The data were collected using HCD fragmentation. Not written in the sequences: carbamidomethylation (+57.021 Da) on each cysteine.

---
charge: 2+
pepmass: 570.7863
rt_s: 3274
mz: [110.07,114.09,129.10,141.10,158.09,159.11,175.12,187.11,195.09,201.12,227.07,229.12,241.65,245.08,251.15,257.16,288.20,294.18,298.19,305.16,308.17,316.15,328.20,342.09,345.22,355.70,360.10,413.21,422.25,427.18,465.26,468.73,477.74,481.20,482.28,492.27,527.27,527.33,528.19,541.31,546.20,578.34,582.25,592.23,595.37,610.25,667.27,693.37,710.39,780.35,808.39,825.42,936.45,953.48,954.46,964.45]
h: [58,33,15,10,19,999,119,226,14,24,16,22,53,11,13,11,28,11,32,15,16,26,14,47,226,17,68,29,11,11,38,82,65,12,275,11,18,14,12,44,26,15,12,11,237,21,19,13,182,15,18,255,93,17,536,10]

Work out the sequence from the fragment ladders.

The uncharged mass of the precursor at m/z 570.7863 (2+) is 1139.558 Da.

y-ion series, C-terminus onward, starting at 19.018 (water plus a proton):
y1 175.12: +156.10 = R
y2 288.20: +113.08 = L/I
y3 345.22: +57.02 = G
y4 482.28: +137.06 = H
y5 595.37: +113.09 = L/I
y6 710.39: +115.02 = D
y7 825.42: +115.03 = a gap consistent with D
y8 954.46: +129.04 = E
From the last y ion to the intact peptide (MH+): 186.11 = a gap that may be S + V (this step gives no order)

The b series goes from the N-terminus, and its starting value is a proton (1.007):
b2 187.11: +186.10 = a gap that may be S + V (this step gives no order)
b3 316.15: +129.04 = E
b5 546.20: +230.05 = a gap consistent with D + D

Together the steps give [186.10]E[115.03]DLHGLR, with each open stretch written as its mass. L stands for leucine or isoleucine, which have the same mass.

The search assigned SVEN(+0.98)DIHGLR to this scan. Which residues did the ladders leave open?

186.10 Da is SV, whose residues add up to 186.100.
115.03 Da is N(+0.98), whose residues add up to 115.027.
The whole peptide comes to 1139.557 Da, against 1139.558 measured.

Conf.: confident
Fragment annotation: [(110.07, "H immonium"), (158.09, "y1-NH3"), (159.11, "a2"), (175.12, "y1"), (187.11, "b2"), (195.09, "int. HG"), (201.12, "int. VE-CO"), (227.07, "int. EN(+0.98)-H2O"), (229.12, "int. VE"), (245.08, "int. EN(+0.98)"), (251.15, "int. IH"), (288.20, "y2"), (298.19, "y5(2+)"), (308.17, "int. IHG"), (316.15, "b3"), (328.20, "y3-NH3"), (342.09, "int. EN(+0.98)D-H2O"), (345.22, "y3"), (355.70, "y6(2+)"), (360.10, "int. EN(+0.98)D"), (413.21, "y7(2+)"), (465.26, "y4-NH3"), (468.73, "y8-H2O(2+)"), (477.74, "y8(2+)"), (481.20, "int. N(+0.98)DIH"), (482.28, "y4"), (527.27, "y9(2+)"), (528.19, "b5-H2O"), (546.20, "b5"), (578.34, "y5-NH3"), (595.37, "y5"), (693.37, "y6-NH3"), (710.39, "y6"), (808.39, "y7-NH3"), (825.42, "y7"), (936.45, "y8-H2O"), (954.46, "y8")]